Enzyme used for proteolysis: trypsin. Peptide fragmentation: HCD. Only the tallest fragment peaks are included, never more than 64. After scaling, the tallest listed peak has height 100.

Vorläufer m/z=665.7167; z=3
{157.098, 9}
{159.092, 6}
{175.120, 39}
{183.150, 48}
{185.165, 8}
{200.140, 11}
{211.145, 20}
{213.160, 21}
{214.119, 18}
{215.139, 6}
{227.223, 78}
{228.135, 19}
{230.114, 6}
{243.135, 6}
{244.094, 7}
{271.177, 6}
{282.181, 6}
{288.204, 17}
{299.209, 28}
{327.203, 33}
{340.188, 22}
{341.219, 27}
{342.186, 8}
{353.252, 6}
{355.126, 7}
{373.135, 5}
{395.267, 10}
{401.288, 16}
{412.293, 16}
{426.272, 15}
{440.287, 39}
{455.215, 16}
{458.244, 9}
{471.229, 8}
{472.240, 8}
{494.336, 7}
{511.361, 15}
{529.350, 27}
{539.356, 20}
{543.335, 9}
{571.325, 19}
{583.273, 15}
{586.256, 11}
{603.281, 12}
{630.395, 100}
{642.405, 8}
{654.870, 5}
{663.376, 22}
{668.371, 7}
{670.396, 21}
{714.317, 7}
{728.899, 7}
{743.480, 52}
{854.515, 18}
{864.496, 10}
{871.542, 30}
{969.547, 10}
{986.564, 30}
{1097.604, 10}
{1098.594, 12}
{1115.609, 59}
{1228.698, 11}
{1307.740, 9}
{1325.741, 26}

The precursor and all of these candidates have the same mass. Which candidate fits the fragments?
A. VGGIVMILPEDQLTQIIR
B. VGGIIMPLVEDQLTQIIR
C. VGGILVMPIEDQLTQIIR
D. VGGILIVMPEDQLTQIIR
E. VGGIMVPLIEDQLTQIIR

Final answer: C, VGGILVMPIEDQLTQIIR. In terms of matched b and y ions, the counts are 16 for A, 15 for B, 19 for C, 13 for D and 14 for E.

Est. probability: 0.99
Interpreted peaks:
- b2, 157.098
- y1, 175.120
- internal PI-CO, 183.150
- internal LV-CO, 185.165
- internal PI, 211.145
- internal LV, 213.160
- b3, 214.119
- internal LT, 215.139
- internal GGI, 228.135
- internal TQ, 230.114
- internal IE, 243.135
- internal DQ, 244.094
- y2-NH3, 271.177
- y2, 288.204
- a4, 299.209
- b4, 327.203
- internal PIE, 340.188
- internal GGIL, 341.219
- internal MPI, 342.186
- internal EDQ-H2O, 355.126
- internal EDQ, 373.135
- y3, 401.288
- a5, 412.293
- b5, 440.287
- internal PIED, 455.215
- internal MPIE, 471.229
- a6, 511.361
- y4, 529.350
- b6, 539.356
- internal PIEDQ, 583.273
- y5, 630.395
- a7, 642.405
- y11 2+, 663.376
- b7, 670.396
- y12 2+, 728.899
- y6, 743.480
- y7-NH3, 854.515
- y7, 871.542
- y8-NH3, 969.547
- y8, 986.564
- y9-H2O, 1097.604
- y9, 1115.609
- y10, 1228.698
- y11-H2O, 1307.740
- y11, 1325.741